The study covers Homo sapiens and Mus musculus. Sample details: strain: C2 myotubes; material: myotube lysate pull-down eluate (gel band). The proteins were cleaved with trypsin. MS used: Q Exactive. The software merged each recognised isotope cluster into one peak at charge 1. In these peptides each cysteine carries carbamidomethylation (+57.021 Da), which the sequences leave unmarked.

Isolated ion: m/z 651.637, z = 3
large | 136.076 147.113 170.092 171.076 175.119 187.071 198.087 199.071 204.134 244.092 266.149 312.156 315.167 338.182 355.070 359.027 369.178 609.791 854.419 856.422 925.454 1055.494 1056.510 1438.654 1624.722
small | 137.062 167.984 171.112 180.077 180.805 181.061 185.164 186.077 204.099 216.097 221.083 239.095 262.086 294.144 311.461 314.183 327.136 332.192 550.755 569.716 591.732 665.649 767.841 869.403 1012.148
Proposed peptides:
- QSLGEGYTEDREQQQGK	90%
Formula: C79H125N25O33 | Matched intensity: 43% | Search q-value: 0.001 | Organism: Mus musculus | Measured neutral mass: 1951.889 Da | Order not fixed by the main ion series: Q1-S2, G4-E5, G6-Y7, T8-Q14
Peak assignments:
y1 +K	147.113
y2 +G	204.134
y3 +Q	332.192
y10²⁺	609.791
y12 +GY	1438.654
y14 +GE	1624.722
y15²⁺ +L	869.403
b2 +QS	216.097
y3-H2O	314.183
y3-NH3	315.167
y7-NH3	856.422
y9-NH3²⁺	550.755
b2-H2O	198.087
b2-NH3	199.071
b3-NH3	312.156
b4-NH3	369.178
internal-GEG	244.092
imm Y	136.076